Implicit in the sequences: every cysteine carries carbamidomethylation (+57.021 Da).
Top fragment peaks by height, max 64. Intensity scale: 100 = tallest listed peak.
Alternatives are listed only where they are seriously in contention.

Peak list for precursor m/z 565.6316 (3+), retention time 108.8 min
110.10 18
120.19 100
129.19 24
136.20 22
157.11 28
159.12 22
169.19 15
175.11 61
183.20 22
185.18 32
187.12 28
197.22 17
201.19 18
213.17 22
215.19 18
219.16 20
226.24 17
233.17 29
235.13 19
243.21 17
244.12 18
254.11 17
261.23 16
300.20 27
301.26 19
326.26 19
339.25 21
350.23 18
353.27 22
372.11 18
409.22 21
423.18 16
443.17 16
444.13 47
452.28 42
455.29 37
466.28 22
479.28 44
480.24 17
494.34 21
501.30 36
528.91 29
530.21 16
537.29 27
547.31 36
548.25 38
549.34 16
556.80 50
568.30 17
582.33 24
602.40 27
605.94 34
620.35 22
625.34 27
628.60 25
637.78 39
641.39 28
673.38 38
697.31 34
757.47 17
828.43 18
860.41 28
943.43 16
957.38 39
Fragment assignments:
y1 +R 175.11
y3 2+ +LY 226.24
y4 +M 582.33
y5 +D 697.31
y6 +Y 860.41
y7 +P 957.38
y7 2+ 479.28
b2 +[Acetyl]-IG 213.17
b3 +L 326.26
b4 +E 455.29
b5 +L 568.30
b6 +G 625.34
y1-H2O 157.11
b8-H2O 2+ 409.22
b10-H2O 2+ 548.25
a2 185.18
imm(Y) 136.20
Peptide matches: {"[Acetyl]-IGLELGLPYDMLYR": "very likely"}
Cleavages seen: 11 of 13 | Neutral mass: 1693.873 Da

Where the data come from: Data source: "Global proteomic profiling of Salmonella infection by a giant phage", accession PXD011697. Species of origin: Salmonella phage SPN3US. Recorded for this sample: material: cells; medium: M9CA medium with glucose. Digestion protease: trypsin. Spectrometer: Orbitrap Fusion Lumos. Fragment m/z values are accurate only to about 0.5.